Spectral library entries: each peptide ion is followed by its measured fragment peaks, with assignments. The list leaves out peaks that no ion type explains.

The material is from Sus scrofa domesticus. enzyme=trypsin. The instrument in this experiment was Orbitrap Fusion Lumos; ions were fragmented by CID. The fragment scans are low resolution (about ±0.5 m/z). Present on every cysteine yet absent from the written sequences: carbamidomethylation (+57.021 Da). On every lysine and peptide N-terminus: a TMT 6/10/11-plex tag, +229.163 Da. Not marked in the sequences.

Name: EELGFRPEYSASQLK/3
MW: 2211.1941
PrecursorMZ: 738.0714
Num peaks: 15
376.13 46 y1
460.14 28 a2
481.18 55 b6^2
488.13 45 b2
594.35 100 b8^2
617.42 25 y3
805.25 41 b5
806.46 82 y12^2
863.46 67 y13^2
927.62 76 y14^2
944.42 58 b6-NH3
1025.48 64 y7
1026.48 24 y7 isotope
1251.62 68 y9
1252.61 30 y9 isotope
Probability correct: 0.99

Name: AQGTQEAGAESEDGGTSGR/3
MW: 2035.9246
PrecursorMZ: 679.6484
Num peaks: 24
319.10 30 y3
420.23 33 y4
458.21 38 a3
477.22 21 y5
522.37 100 b9^2
534.14 29 y6
586.58 39 b10^2
587.21 73 b4
588.35 12 b4 isotope
630.33 58 b11^2
649.08 49 y7
661.84 91 y14^2
752.43 22 b13^2
778.20 29 y8
809.52 35 b15^2
844.26 17 b6
859.76 38 b16^2 or y18-H2O^2
865.27 39 y9
866.42 28 y9 isotope
894.55 73 b17-H2O^2
903.64 16 b17^2
994.20 16 y10
1043.44 17 b9
1172.46 12 b10
Probability correct: 0.99